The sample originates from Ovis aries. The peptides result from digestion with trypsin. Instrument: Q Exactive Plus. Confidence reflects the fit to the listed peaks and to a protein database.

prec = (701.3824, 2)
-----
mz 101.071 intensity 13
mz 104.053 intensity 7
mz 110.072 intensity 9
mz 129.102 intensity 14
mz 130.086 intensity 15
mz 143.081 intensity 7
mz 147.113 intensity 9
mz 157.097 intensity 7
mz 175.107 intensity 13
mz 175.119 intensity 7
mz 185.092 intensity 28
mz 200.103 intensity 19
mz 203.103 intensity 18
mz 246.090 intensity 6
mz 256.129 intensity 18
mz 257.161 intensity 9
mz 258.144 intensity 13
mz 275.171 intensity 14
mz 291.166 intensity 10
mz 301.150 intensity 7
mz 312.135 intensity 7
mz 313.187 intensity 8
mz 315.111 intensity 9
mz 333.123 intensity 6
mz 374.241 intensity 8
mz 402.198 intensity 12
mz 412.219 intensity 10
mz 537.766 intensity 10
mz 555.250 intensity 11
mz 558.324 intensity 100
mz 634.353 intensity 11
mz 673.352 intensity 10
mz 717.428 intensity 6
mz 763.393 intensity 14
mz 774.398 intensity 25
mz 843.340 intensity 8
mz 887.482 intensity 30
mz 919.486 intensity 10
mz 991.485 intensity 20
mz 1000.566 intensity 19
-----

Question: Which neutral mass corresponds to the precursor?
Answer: 1400.750 Da, the result of (m/z minus 1.00728) times 2.

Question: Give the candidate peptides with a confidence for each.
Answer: TTAQLLTDPSVQK (prob. 99%)

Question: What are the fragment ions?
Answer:
101.071 → imm(Q)
129.102 → y1-18
130.086 → y1-17
147.113 → y1
175.107 → a2
185.092 → b2-18
200.103 → int. AQ
203.103 → b2
256.129 → b3-18
257.161 → y2-18
258.144 → y2-17
275.171 → y2
301.150 → int. TAQ
313.187 → int. AQL
374.241 → y3
402.198 → b4
412.219 → int. PSVQ
558.324 → y5
673.352 → y6
774.398 → y7
887.482 → y8
1000.566 → y9